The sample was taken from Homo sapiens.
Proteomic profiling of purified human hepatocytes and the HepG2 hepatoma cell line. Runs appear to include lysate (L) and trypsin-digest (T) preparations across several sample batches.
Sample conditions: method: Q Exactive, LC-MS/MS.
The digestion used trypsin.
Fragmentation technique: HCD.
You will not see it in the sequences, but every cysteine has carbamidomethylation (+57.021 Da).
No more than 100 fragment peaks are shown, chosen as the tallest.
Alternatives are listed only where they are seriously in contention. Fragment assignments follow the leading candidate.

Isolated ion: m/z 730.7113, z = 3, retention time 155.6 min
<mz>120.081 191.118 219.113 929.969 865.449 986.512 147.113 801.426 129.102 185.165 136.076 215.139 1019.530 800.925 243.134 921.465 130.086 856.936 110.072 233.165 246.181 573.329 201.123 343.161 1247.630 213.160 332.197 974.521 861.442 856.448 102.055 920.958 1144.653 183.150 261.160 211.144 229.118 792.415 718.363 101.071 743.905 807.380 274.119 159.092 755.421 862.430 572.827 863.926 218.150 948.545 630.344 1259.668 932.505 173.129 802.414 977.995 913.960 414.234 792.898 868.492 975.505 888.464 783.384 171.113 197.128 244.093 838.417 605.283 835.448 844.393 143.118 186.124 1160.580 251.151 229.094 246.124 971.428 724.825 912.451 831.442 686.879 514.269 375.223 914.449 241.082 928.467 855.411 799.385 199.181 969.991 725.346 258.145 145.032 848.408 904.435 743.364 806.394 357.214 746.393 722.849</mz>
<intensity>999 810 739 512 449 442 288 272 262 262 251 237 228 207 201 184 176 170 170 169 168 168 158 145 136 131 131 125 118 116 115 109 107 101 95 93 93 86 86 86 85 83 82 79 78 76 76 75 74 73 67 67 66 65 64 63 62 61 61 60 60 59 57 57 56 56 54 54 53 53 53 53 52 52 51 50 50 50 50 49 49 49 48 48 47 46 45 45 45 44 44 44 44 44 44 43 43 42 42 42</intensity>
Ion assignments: 102.055: imm. E, 110.072: imm. H, 120.081: imm. F, 129.102: y(1)-H2O, 130.086: y(1)-NH3, 136.076: imm. Y, 147.113: y(1), 191.118: a(2), 201.123: internal LD-CO, 215.139: internal LE-CO, 219.113: b(2), 229.094: internal NN, 229.118: internal LD, 233.165: internal FL-CO, 243.134: internal LE, 244.093: internal EN, 246.181: y(2), 261.160: internal FL, 332.197: b(3), 343.161: internal NLD, 357.214: y(3)-H2O, 375.223: y(3), 572.827: y(9)^2+, 630.344: y(10)^2+, 686.879: y(11)^2+, 743.905: y(12)^2+, 755.421: y(6), 792.415: y(13)-NH3^2+, 800.925: y(13)^2+, 801.426: y(13)^2+ M+1, 856.448: y(14)-H2O^2+, 856.936: y(14)-NH3^2+, 865.449: y(14)^2+, 868.492: y(7), 920.958: y(15)-H2O^2+, 921.465: y(15)-NH3^2+, 929.969: y(15)^2+, 977.995: y(16)-NH3^2+, 986.512: y(16)^2+, 1144.653: y(9), 1259.668: y(10)
Proposed sequence: AFLEENNLDYIIRSHEVK
Match confidence: 99%
Elemental formula: C98H152N26O31
Calculated mass: 2189.1117 Da
Matched intensity: 67%
Backbone bonds with an ion: 13 of 17
From protein: Serine/threonine-protein phosphatase 5 (PPP5C, P53041)
Location: 413-430
Protein's organism: Homo sapiens
Residues whose order the peaks leave open: A1-F2, Y10-I11, R13-H15